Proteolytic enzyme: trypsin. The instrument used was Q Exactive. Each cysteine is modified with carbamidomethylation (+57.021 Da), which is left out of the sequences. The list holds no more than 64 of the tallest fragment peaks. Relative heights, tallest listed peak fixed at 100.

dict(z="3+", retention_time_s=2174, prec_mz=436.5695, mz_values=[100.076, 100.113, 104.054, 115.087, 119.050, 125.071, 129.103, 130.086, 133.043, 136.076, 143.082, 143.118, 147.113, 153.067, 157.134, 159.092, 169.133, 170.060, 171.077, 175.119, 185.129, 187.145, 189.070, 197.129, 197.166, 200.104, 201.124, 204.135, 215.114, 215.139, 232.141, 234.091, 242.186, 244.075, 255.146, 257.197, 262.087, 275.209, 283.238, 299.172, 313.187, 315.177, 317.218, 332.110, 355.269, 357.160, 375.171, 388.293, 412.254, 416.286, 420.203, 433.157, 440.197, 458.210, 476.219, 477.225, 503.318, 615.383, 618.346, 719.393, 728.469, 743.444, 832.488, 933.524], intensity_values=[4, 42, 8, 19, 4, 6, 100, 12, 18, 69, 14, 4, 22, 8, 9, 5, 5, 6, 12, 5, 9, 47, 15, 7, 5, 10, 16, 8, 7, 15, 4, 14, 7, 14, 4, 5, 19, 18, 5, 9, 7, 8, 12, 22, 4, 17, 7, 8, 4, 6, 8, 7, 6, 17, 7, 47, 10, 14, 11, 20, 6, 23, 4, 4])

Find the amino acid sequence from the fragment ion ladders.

With a charge of 3+, the precursor at m/z 436.5695 amounts to 1306.687 Da as a neutral molecule.

y ladder as read from the C-terminus, with water plus a proton (19.018) as the base:
y1 147.113: +128.095 = K
y2 275.209: +128.096 = K
y3 388.293: +113.084 = L/I
y4 503.318: +115.025 = D
y5 618.346: +115.028 = D
y6 719.393: +101.047 = T
y7 832.488: +113.095 = L/I
y8 933.524: +101.036 = T
Between the last y ion and the whole peptide (MH+): 374.17 = an unassigned stretch

Starting from a proton (1.007), the b series reads from the N-terminus:
b2 262.087: +261.080 = maybe C(+57.02) + T, or M(+15.99) + N; order not shown
b3 375.171: +113.084 = L/I
b4 476.219: +101.048 = T

Together the steps give {261.080}LTLTDDLKK, with each open stretch written as its mass. Read L as L or I.

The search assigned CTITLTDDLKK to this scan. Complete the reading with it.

261.080 Da is C[Carbamidomethyl]T, whose residues add up to 261.078.
Total: 1306.680 Da calculated, 1306.687 Da from the precursor.

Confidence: firm
Ion assignments:
147.113,y1
275.209,y2
388.293,y3
503.318,y4
618.346,y5
719.393,y6
832.488,y7
933.524,y8
262.087,b2
375.171,b3
476.219,b4
129.103,y1-H2O
130.086,y1-NH3
257.197,y2-H2O
244.075,b2-H2O
357.160,b3-H2O
458.210,b4-H2O
133.043,a1
234.091,a2
332.110,internal-TDD
Probably co-isolated: AALAQVIGK (2+, m/z 435.78): b2 143.082, y2 204.135, y3 317.218, y4 416.286, y6 615.383, y7 728.469